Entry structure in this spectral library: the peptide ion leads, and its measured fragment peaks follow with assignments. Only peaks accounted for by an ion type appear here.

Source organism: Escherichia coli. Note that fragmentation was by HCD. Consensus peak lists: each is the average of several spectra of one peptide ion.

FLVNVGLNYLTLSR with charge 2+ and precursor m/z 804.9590
'120.08' '41' immonium F;
'136.08' '10' immonium Y;
'175.12' '16' y1;
'185.17' '9' int LV-CO;
'201.12' '6' int LS;
'213.16' '9' int LV;
'228.13' '4' int LN;
'233.17' '55' a2;
'261.16' '59' b2;
'271.14' '3' int NVG;
'313.19' '5' int VNV;
'327.20' '6' int LVN;
'360.23' '7' b3;
'375.24' '4' y3;
'457.24' '4' b4-NH3;
'474.27' '10' b4;
'476.28' '11' y4;
'573.34' '6' b5;
'589.37' '8' y5;
'752.43' '9' y6;
'866.47' '22' y7;
'979.56' '13' y8;
'1019.56' '4' y9-NH3;
'1036.58' '100' y9;
'1135.65' '22' y10;
'1232.66' '4' y11-NH3;
'1249.69' '39' y11;
'1348.76' '17' y12
Posterior probability: 0.99

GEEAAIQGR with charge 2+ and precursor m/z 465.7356
'157.13' '5' int AI-CO;
'158.09' '3' y1-NH3;
'159.07' '65' a2;
'173.09' '5' int EA-CO;
'175.12' '14' y1;
'183.07' '4' int EA-H2O;
'185.13' '3' int AI;
'187.07' '81' b2;
'201.08' '9' int EA;
'232.14' '26' y2;
'237.14' '4' y4 2+;
'242.15' '6' int IQ;
'254.11' '3' int EAA-H2O;
'259.09' '3' int EE;
'272.12' '4' int EAA;
'298.10' '5' b3-H2O;
'316.11' '24' b3;
'342.19' '3' y3-H2O;
'343.17' '12' y3-NH3;
'360.20' '60' y3;
'369.14' '4' b4-H2O;
'387.15' '8' b4;
'458.18' '6' b5;
'473.28' '66' y4;
'544.31' '100' y5;
'598.32' '2' y6-NH3;
'615.35' '95' y6;
'726.38' '13' y7-H2O;
'744.39' '73' y7
Posterior probability: 0.99

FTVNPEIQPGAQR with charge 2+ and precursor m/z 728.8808
'120.08' '27' immonium F;
'173.13' '6' int TV-CO;
'175.12' '8' y1;
'186.12' '5' int VN-CO;
'199.11' '4' int PE-CO;
'201.12' '6' int TV;
'212.10' '6' int NP;
'214.12' '9' int VN;
'221.13' '22' a2;
'227.10' '14' int PE;
'231.11' '32' b2-H2O;
'242.15' '2' int IQ;
'249.12' '26' b2;
'303.18' '2' y2;
'315.17' '7' int TVN;
'330.18' '24' b3-H2O;
'340.19' '6' int PEI;
'341.15' '5' int NPE;
'431.24' '3' y4;
'444.22' '2' b4-H2O;
'445.21' '3' b4-NH3;
'454.23' '2' int NPEI;
'462.23' '7' b4;
'498.27' '13' y9 2+;
'511.26' '5' y5-NH3;
'528.29' '57' y5;
'639.32' '5' y6-NH3;
'656.35' '27' y6;
'671.30' '3' b6-NH3;
'769.43' '21' y7;
'880.46' '2' y8-H2O;
'898.47' '9' y8;
'978.50' '3' y9-NH3;
'995.53' '100' y9;
'1092.54' '3' y10-NH3;
'1109.57' '26' y10;
'1208.64' '7' y11
Posterior probability: 0.99

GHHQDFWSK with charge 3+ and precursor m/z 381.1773
'84.04' '24' immonium Q-NH3;
'84.08' '100' immonium K-NH3;
'101.07' '17' immonium Q;
'101.11' '4' immonium K;
'110.07' '55' immonium H;
'120.08' '55' immonium F;
'129.10' '46' y1-H2O;
'130.09' '30' y1-NH3;
'147.11' '34' y1;
'159.09' '60' immonium W;
'166.58' '5' b3 2+;
'167.09' '7' a2;
'195.09' '16' b2;
'216.13' '9' y2-H2O;
'230.61' '4' b4 2+;
'234.14' '33' y2;
'266.12' '5' int HQ;
'275.12' '8' int HH;
'279.61' '7' b5-NH3 2+;
'288.12' '16' b5 2+;
'314.14' '34' b3-H2O;
'332.15' '11' b3;
'420.22' '15' y3;
'460.20' '3' b4;
'567.29' '5' y4;
'575.23' '9' b5;
'705.28' '3' b6-NH3;
'722.30' '6' b6
Posterior probability: 0.99

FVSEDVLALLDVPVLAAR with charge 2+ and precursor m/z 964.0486
'175.12' '43' y1;
'187.11' '14' int VS;
'199.18' '17' int LL-CO;
'201.12' '35' int LD-CO;
'217.08' '16' int SE;
'219.15' '34' a2;
'227.18' '20' int LL;
'229.12' '32' int LD;
'247.15' '22' b2;
'310.21' '14' int PVL;
'332.11' '33' int SED;
'399.22' '13' int DVLA;
'560.24' '14' b5-H2O;
'578.25' '25' b5;
'626.40' '62' y6;
'659.31' '13' b6-H2O;
'725.47' '100' y7;
'840.50' '87' y8;
'861.44' '13' b8;
'953.58' '94' y9;
'1066.67' '85' y10;
'1137.70' '100' y11;
'1250.79' '72' y12;
'1464.88' '12' y14
Posterior probability: 0.99